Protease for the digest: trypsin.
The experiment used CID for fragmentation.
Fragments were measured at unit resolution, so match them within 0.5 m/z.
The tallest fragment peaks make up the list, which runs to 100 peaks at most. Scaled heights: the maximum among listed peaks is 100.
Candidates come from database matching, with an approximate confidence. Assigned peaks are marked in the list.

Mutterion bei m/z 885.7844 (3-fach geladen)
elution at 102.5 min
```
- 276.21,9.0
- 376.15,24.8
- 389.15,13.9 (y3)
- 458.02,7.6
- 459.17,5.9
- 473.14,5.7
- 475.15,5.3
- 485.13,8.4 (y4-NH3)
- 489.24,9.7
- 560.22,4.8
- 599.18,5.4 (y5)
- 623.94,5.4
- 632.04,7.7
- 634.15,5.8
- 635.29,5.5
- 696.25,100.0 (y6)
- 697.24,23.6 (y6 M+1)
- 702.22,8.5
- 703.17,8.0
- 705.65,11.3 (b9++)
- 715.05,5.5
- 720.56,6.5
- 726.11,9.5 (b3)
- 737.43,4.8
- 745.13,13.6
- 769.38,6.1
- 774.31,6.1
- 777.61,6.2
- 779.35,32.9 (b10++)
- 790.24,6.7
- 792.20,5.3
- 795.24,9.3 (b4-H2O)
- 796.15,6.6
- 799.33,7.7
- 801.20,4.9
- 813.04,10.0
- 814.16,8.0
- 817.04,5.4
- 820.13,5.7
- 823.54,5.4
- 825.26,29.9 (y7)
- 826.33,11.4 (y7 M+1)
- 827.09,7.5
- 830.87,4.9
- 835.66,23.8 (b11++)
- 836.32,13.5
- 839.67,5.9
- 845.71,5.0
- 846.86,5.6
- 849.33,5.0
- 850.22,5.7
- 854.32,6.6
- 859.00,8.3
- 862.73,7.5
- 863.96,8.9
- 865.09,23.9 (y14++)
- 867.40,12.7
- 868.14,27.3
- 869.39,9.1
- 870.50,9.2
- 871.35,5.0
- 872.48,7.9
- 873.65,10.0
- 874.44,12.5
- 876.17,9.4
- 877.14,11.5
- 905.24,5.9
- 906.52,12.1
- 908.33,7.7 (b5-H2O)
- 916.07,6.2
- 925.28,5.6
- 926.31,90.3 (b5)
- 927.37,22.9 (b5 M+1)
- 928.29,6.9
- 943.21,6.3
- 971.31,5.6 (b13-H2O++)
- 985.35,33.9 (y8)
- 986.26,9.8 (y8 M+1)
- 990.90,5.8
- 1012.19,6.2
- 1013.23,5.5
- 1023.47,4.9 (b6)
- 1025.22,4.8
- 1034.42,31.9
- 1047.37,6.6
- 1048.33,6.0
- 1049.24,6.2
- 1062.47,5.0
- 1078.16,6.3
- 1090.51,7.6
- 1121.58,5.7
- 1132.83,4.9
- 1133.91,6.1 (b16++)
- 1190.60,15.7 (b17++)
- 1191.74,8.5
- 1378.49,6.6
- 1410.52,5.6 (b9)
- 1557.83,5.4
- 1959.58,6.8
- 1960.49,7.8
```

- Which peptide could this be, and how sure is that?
  #1 [TMT6plex]-YFWSIPEEEFLC[Carbamidomethyl]EPPLITR (confidence 0.99)

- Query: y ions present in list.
  y3, y5, y6, y7, y8 and y14.

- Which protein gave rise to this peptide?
  Leucine-rich repeat and fibronectin type III domain-containing protein 1 (LRFN1, Q9P244), residues 285 to 303 (shared; other genes: 1).

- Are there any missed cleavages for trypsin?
  No.

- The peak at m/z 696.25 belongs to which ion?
  That peak, m/z 696.25, is y6: the last 6 residues (PPLITR), charge 1+.